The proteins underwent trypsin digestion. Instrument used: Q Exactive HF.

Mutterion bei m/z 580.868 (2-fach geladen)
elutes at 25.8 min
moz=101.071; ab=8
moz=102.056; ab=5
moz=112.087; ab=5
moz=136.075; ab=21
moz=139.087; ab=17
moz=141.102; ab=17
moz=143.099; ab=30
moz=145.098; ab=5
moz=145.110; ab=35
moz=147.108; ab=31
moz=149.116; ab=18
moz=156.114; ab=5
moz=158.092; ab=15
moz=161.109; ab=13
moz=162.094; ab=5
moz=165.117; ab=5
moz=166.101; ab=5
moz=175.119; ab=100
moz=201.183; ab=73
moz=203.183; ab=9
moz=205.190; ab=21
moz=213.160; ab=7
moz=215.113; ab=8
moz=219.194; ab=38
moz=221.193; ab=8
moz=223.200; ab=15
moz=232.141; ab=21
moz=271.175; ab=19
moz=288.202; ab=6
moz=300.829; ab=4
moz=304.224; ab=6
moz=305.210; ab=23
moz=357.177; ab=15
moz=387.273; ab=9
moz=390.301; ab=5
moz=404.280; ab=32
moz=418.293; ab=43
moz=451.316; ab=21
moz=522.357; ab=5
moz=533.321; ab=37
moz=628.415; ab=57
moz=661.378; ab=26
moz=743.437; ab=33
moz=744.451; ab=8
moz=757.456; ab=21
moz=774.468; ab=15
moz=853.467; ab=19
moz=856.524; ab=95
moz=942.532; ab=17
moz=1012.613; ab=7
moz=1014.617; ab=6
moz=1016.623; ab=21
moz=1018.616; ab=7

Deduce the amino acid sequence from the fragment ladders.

For the precursor at m/z 580.868 in charge state 2+, the neutral mass is 1159.721 Da.

With water plus a proton (19.018) as the starting point, the y ladder from the C-terminus reads:
y1 175.119: +156.101 = R
y2 288.202: +113.083 = L/I
y3 387.273: +99.071 = V
y5 628.415: +241.142 = a mass that would fit L/I + Q
y6 743.437: +115.022 = D
Remainder from the last y ion to MH+: 417.29 = L/I with the terminal +304.21

b ions, from the N-terminus, starting at a proton (1.007):
b1 418.293: +417.286 = L/I with the terminal +304.21
b2 533.321: +115.028 = D
b3 661.378: +128.057 = Q
b4 774.468: +113.090 = L/I
Mass difference, last b ion to MH+ minus H2O: 368.25 = a gap that this step does not resolve

So the match is [iTRAQ8plex]-IDQIVLR, and its mass works out to 1159.723 Da. The mass differences alone cannot distinguish L from I.

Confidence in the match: 0.99
Peaks accounted for:
- y1, 175.119
- y2, 288.202
- y3, 387.273
- y5, 628.415
- y6, 743.437
- b1, 418.293
- b2, 533.321
- b3, 661.378
- b4, 774.468
- y1-NH3, 158.092
- y2-NH3, 271.175
- b5-NH3, 856.524
- a1, 390.301
- int(IV), 213.160
- int(DQI), 357.177
- Imm-Q, 101.071
- Imm-R-NH3, 112.087
- whole tag, 305.210